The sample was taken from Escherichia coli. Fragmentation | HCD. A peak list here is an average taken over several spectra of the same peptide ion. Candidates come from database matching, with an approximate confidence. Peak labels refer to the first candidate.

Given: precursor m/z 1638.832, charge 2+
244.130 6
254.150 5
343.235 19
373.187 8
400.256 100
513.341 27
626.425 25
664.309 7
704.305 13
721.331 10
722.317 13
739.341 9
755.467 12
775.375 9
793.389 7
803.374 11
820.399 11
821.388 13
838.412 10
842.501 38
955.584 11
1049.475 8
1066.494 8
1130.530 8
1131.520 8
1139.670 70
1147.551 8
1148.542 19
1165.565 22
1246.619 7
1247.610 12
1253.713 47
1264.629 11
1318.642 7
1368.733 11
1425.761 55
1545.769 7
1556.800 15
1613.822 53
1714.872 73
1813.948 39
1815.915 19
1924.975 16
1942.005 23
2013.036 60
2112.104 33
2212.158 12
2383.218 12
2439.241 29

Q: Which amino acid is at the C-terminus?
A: K, lysine.

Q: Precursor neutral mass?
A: Applying (m/z − 1.00728) × 2 yields 3275.649 Da.

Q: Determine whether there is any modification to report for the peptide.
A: No reportable modification.

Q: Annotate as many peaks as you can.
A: 244.130 [b3]; 254.150 [internal-GPV]; 343.235 [y3]; 373.187 [b4-H2O]; 400.256 [y4]; 513.341 [y5]; 626.425 [y6]; 721.331 [b7-H2O]; 722.317 [b7-NH3]; 739.341 [b7]; 755.467 [y7]; 820.399 [b8-H2O]; 821.388 [b8-NH3]; 838.412 [b8]; 842.501 [y8]; 955.584 [y9]; 1049.475 [b11-NH3]; 1066.494 [b11]; 1139.670 [y11]; 1147.551 [b12-H2O]; 1148.542 [b12-NH3]; 1165.565 [b12]; 1246.619 [b13-H2O]; 1247.610 [b13-NH3]; 1253.713 [y12]; 1264.629 [b13]; 1318.642 [b14-NH3]; 1368.733 [y13]; 1425.761 [y14]; 1545.769 [b16-NH3]; 1556.800 [y15]; 1613.822 [y16]; 1714.872 [y17]; 1813.948 [y18]; 1924.975 [y19-NH3]; 1942.005 [y19]; 2013.036 [y20]; 2112.104 [y21]; 2439.241 [y25]

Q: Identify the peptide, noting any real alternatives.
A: {"GVSFFNSVGGNVVAQVTGMGDNPSLSELIGPVK": "99%"}

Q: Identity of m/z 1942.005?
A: m/z 1942.005 = y19; the last 19 residues (QVTGMGDNPSLSELIGPVK), charge 1+.

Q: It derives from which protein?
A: ATP synthase gamma chain (atpG, P0ABA6), residues 122 to 154.